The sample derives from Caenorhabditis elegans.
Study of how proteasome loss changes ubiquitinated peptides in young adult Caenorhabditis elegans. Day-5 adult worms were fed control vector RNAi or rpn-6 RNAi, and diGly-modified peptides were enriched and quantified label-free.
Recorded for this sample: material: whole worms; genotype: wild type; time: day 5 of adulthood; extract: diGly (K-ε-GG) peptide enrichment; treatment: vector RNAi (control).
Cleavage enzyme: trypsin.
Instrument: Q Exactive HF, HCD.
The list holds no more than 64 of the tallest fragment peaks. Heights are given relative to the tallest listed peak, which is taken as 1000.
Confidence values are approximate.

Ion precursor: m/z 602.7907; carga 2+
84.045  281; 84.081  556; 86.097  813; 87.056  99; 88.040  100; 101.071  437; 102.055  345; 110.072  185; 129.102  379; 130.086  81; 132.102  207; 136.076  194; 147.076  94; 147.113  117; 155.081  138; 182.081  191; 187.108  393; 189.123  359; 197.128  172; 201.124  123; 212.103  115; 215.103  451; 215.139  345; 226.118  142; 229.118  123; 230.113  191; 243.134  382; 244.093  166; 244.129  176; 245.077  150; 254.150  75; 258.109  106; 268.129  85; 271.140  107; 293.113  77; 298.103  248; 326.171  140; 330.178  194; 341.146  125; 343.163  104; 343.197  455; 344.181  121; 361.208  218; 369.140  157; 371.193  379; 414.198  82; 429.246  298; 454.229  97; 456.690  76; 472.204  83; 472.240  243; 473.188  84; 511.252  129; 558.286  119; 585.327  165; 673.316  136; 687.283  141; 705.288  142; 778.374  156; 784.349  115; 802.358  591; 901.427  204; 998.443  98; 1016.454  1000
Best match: SK[+114.0429]VEDEVDVA 0.99
Mods: a diglycine remnant of ubiquitin on K2
Calculated monoisotopic mass: 1203.5619 Da
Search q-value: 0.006
Source protein: Uncharacterized protein T28D9.1 (T28D9.1, Q10020)
Observed mass: 1203.567 Da
Cleavage: one end was not made by the enzyme
Peak annotations:
ion	m/z
imm. E-H2O	84.05
imm. D	88.04
imm. E	102.06
y2	189.12
b2	330.18
b3	429.25
internal VEDE	473.19
b4	558.29
b5	673.32
b6-H2O	784.35
b6	802.36
b7	901.43
b8-H2O	998.44
b8	1016.45